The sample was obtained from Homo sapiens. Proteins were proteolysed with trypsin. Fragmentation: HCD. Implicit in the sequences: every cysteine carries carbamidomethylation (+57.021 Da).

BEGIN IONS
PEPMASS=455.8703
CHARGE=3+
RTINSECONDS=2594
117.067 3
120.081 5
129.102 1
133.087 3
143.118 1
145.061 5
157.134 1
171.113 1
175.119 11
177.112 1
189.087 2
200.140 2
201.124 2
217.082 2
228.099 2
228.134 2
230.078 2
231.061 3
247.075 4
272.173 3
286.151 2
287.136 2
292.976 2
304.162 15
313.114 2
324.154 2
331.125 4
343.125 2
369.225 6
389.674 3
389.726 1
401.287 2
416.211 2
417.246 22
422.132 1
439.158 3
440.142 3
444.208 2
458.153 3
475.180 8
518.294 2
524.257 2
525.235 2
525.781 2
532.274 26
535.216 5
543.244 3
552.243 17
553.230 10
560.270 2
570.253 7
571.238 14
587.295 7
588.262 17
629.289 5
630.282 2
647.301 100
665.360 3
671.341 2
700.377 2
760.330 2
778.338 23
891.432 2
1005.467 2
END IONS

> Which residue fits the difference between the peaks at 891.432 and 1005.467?
The match is asparagine (N): gap 114.035, residue mass 114.043.

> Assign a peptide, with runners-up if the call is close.
GSTDNLMDDIER
ID confidence: 99%

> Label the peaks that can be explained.
175.12: y1 +R, 304.16: y2 +E, 417.25: y3 +I, 532.27: y4 +D, 647.30: y5 +D, 324.15: y5^2, 778.34: y6 +M, 389.67: y6^2, 891.43: y7 +L, 1005.47: y8 +N, 145.06: b2 +GS, 475.18: b5 +TDN, 588.26: b6 +L, 286.15: y2-H2O, 287.14: y2-NH3, 629.29: y5-H2O, 760.33: y6-H2O, 552.24: y9-NH3^2, 228.10: b3-H2O, 343.13: b4-H2O, 458.15: b5-NH3, 570.25: b6-H2O, 571.24: b6-NH3, 117.07: a2, 560.27: a6, 189.09: internal-ST, 200.14: internal-NL-CO, 217.08: internal-TD, 228.13: internal-NL, 230.08: internal-DN, 231.06: internal-DD, 247.08: internal-MD, 313.11: internal-TDN-H2O, 331.13: internal-TDN, 444.21: internal-TDNL

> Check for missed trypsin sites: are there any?
No.